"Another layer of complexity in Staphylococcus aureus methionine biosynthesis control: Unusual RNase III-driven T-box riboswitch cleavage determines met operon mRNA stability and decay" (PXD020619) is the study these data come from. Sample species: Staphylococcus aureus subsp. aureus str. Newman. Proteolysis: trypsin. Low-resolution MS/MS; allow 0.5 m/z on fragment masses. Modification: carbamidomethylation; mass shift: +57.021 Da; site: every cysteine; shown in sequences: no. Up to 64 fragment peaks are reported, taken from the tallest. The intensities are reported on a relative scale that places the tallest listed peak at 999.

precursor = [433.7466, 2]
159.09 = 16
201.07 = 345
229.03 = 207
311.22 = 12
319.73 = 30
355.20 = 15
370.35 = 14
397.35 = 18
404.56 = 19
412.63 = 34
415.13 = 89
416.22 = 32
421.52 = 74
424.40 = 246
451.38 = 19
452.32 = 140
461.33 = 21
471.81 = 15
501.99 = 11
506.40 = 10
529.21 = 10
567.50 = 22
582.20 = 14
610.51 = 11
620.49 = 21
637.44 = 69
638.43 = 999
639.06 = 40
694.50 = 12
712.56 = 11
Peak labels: y4 at 452.32, y5 +W at 638.43, y5 2+ at 319.73, b2 +DI at 229.03, b3 +W at 415.13, y5-H2O at 620.49, a2 at 201.07, precursor-H2O 2+ at 424.40, b3 iso1 at 416.22
ID: DIWPSIK[+8.0142]
Match confidence: 98%
PTMs: a heavy SILAC label on K7 | Elemental formula: C35[13C]6H63N7[15N]2O11 | Theoretical neutral mass: 865.4789 Da | Error: -0.3 ppm | Bonds covered: 2 of 6 | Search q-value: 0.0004 | From protein: Aconitate hydratase A (acnA, P63433) | Taxon: Staphylococcus aureus | Observed mass: 865.479 Da